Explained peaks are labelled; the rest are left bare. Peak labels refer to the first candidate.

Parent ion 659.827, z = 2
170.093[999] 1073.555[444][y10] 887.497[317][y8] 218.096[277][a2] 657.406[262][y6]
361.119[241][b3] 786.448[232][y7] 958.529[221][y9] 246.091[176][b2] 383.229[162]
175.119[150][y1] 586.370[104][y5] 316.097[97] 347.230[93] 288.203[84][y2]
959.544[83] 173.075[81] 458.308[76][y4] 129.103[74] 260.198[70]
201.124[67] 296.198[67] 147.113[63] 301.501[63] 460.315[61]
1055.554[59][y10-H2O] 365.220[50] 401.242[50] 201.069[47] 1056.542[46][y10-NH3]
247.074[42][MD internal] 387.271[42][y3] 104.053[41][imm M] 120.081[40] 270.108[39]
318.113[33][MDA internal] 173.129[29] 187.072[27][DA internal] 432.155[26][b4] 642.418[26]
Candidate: [+57.0215]-GMDATEAQAVLR
Probability: 0.40
Alternative assignments: GM[+57.0215]DATEAQAVLR (prob. 0.25); none of these (prob. 0.35)
The doubt is over which residue is modified.
Neutral mass: 1317.639 Da

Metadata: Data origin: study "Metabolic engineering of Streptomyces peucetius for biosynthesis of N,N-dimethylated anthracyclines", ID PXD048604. The origin of the sample is Streptomyces peucetius subsp. caesius. Protein cleavage by trypsin. The instrument in this experiment was Q Exactive HF; ions were fragmented by HCD.